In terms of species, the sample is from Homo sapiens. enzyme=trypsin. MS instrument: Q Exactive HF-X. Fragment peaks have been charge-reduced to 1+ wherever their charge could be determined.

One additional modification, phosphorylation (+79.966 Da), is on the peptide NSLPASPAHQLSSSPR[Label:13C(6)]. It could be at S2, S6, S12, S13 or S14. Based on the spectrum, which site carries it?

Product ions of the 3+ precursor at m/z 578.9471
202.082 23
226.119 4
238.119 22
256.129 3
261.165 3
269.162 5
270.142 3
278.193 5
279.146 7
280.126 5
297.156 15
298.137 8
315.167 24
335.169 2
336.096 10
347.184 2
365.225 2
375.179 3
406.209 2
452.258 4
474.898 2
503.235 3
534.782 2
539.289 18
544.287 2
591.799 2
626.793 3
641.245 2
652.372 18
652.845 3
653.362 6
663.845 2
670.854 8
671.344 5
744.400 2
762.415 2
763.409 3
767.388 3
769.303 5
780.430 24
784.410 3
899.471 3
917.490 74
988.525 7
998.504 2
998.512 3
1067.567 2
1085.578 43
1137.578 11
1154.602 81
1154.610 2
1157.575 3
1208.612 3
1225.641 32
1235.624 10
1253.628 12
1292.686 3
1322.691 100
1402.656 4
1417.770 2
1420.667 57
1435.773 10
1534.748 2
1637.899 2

S6 accounts for b2 at 202.082, b3 at 315.167 and y13 at 1420.667, which S2 cannot do. Localization to S6 is in line with y7 at 780.430, y8 at 917.490 and y10 at 1085.578; localization to S12 is not. y7 at 780.430, y8 at 917.490 and y10 at 1085.578 will fit S6 but will not fit S13. The modification is placed on S6, which gives NSLPAS[Phospho]PAHQLSSSPR[Label:13C(6)].

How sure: near certain, 99%
Peak labels:
| m/z | ion |
|---|---|
| 202.08 | b2 |
| 261.17 | y2-NH3 |
| 278.19 | y2 |
| 297.16 | b3-H2O |
| 298.14 | b3-NH3 |
| 315.17 | b3 |
| 336.10 | int. PAS[Phospho] |
| 365.23 | y3 |
| 452.26 | y4 |
| 534.78 | y10-NH3++ |
| 539.29 | y5 |
| 626.79 | y11++ |
| 641.25 | int. PAS[Phospho]PAH |
| 652.37 | y6 |
| 762.42 | y7-H2O |
| 763.41 | y7-NH3 |
| 767.39 | y14++ |
| 780.43 | y7 |
| 899.47 | y8-H2O |
| 917.49 | y8 |
| 988.53 | y9 |
| 1067.57 | y10-H2O |
| 1085.58 | y10 |
| 1154.60 | y11-H3PO4 |
| 1225.64 | y12-H3PO4 |
| 1322.69 | y13-H3PO4 |
| 1402.66 | y13-H2O |
| 1420.67 | y13 |
| 1435.77 | y14-H3PO4 |